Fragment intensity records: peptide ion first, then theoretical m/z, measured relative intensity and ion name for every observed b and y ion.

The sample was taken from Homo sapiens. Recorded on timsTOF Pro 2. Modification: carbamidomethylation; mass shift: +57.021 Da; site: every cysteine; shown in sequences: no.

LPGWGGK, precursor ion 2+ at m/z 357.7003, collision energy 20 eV
261.156; 525 "y3+"
268.166; 506 "b3+"
447.235; 999 "y4+"
454.245; 344 "b4+"
511.266; 185 "b5+"
568.288; 352 "b6+"

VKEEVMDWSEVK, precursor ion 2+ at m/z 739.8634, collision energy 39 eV
357.213; 902 "b3+"
375.224; 486 "y3+"
462.256; 416 "y4+"
486.256; 567 "b4+"
585.324; 405 "b5+"
648.335; 702 "y5+"
763.362; 491 "y6+"
831.392; 259 "b7+"
894.403; 162 "y7+"
993.471; 464 "y8+"
1017.471; 999 "b8+"
1104.503; 351 "b9+"
1122.514; 221 "y9+"
1233.546; 189 "b10+"
1251.556; 373 "y10+"

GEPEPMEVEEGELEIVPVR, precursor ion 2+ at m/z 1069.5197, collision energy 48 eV
371.240; 889 "y3+"
413.167; 407 "b4+"
470.309; 999 "y4+"
510.219; 395 "b5+"
583.393; 918 "y5+"
641.260; 610 "b6+"
712.435; 796 "y6+"
770.303; 389 "b7+"
825.519; 674 "y7+"
869.371; 285 "b8+"
954.562; 232 "y8+"
998.414; 773 "b9+"
1011.583; 796 "y9+"
1127.456; 372 "b10+"
1140.626; 801 "y10+"
1184.478; 250 "b11+"
1269.668; 569 "y11+"
1313.520; 273 "b12+"
1368.737; 401 "y12+"
1555.647; 378 "b14+"
1628.820; 343 "y14+"

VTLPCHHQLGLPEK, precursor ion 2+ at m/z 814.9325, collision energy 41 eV
373.208; 619 "y3+"
656.398; 468 "y6+"
784.456; 999 "y7+"
921.515; 392 "y8+"
973.467; 917 "b8+"
1086.551; 158 "b9+"
1256.657; 967 "b11+"
1315.658; 487 "y11+"

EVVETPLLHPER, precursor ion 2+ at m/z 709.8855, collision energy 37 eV
229.118; 284 "b2+"
328.187; 192 "b3+"
401.214; 799 "y3+"
457.229; 165 "b4+"
538.273; 496 "y4+"
558.277; 173 "b5+"
651.357; 296 "y5+"
655.330; 72 "b6+"
764.441; 80 "y6+"
768.414; 165 "b7+"
861.494; 999 "y7+"
881.498; 101 "b8+"
962.542; 591 "y8+"
1018.557; 316 "b9+"
1091.584; 228 "y9+"
1190.653; 195 "y10+"

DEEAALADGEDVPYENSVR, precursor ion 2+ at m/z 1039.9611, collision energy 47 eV
361.219; 848 "y3+"
374.119; 635 "b3+"
445.157; 546 "b4+"
475.262; 510 "y4+"
516.194; 541 "b5+"
604.305; 458 "y5+"
629.278; 525 "b6+"
700.315; 677 "b7+"
767.368; 708 "y6+"
864.421; 999 "y7+"
872.363; 182 "b9+"
963.489; 541 "y8+"
1001.406; 390 "b10+"
1078.516; 270 "y9+"
1116.433; 343 "b11+"
1207.559; 416 "y10+"
1215.501; 255 "b12+"
1264.580; 370 "y11+"
1379.607; 390 "y12+"
1450.645; 328 "y13+"

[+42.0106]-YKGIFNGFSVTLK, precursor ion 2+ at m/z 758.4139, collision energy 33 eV
206.081; 495 "b1+"
260.197; 550 "y2+"
334.176; 522 "b2+"
361.245; 377 "y3+"
391.198; 699 "b3+"
460.313; 316 "y4+"
504.282; 726 "b4+"
547.345; 167 "y5+"
651.350; 298 "b5+"
694.413; 389 "y6+"
751.435; 279 "y7+"
765.393; 79 "b6+"
822.414; 386 "b7+"
865.478; 519 "y8+"
969.483; 304 "b8+"
1012.546; 999 "y9+"
1125.630; 261 "y10+"
1182.652; 559 "y11+"
1256.631; 325 "b11+"

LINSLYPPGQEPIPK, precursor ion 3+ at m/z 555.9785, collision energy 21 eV
244.166; 369 "y2+"
356.205; 522 "y6++"
384.716; 999 "y7++"
428.250; 652 "b4+"
433.243; 573 "y8++"
711.404; 286 "y6+"
768.425; 245 "y7+"
865.478; 337 "y8+"
898.503; 423 "b8+"
955.525; 516 "b9+"

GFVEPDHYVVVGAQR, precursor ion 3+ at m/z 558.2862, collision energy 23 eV
205.097; 233 "b2+"
304.166; 199 "b3+"
431.236; 440 "y4+"
433.208; 306 "b4+"
514.785; 252 "y9++"
522.743; 339 "b9++"
530.305; 233 "y5+"
572.277; 272 "b10++"
572.299; 239 "y10++"
620.825; 587 "y11++"
621.811; 337 "b11++"
629.373; 205 "y6+"
685.347; 373 "y12++"
685.841; 263 "b13++"
728.441; 343 "y7+"
734.881; 999 "y13++"
891.505; 171 "y8+"
945.410; 186 "b8+"
1044.479; 145 "b9+"
1143.547; 336 "b10+"

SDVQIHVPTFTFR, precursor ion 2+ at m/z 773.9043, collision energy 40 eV
302.135; 214 "b3+"
423.235; 290 "y3+"
430.193; 461 "b4+"
680.336; 294 "b6+"
768.404; 999 "y6+"
867.472; 378 "y7+"
876.457; 145 "b8+"
1004.531; 648 "y8+"
1117.615; 412 "y9+"
1225.621; 92 "b11+"

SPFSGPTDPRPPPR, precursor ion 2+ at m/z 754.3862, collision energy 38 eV
369.224; 693 "y3+"
419.193; 488 "b4+"
466.277; 301 "y4+"
476.214; 659 "b5+"
674.314; 999 "b7+"
719.431; 738 "y6+"
789.341; 732 "b8+"

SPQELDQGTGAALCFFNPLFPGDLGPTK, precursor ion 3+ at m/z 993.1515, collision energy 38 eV
345.213; 631 "y3+"
402.235; 621 "y4+"
442.193; 588 "b4+"
515.319; 397 "y5+"
555.277; 43 "b5+"
571.316; 712 "y11++"
628.338; 732 "y12++"
630.346; 354 "y6+"
670.304; 698 "b6+"
687.367; 148 "y7+"
775.406; 483 "y14++"
784.420; 999 "y8+"
798.363; 440 "b7+"
855.384; 559 "b8+"
931.488; 588 "y9+"
956.432; 421 "b9+"
1011.511; 143 "y19++"
1013.453; 674 "b10+"
1044.572; 387 "y10+"
1084.491; 617 "b11+"
1090.546; 688 "y21++"
1141.625; 578 "y11+"
1154.575; 234 "y22++"
1155.528; 459 "b12+"
1255.668; 487 "y12+"
1268.612; 564 "b13+"
1268.631; 158 "y24++"
1402.737; 550 "y13+"
1428.642; 296 "b14+"

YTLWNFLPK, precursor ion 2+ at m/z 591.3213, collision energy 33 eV
244.166; 875 "y2+"
564.282; 596 "b4+"
618.361; 490 "y5+"
804.440; 999 "y6+"
917.524; 112 "y7+"
1018.572; 434 "y8+"
1035.530; 589 "b8+"

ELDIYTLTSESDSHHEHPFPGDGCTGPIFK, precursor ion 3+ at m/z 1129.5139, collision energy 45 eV
358.161; 999 "b3+"
735.356; 928 "b6+"
822.418; 761 "y7+"
879.439; 619 "y8+"
949.488; 488 "b8+"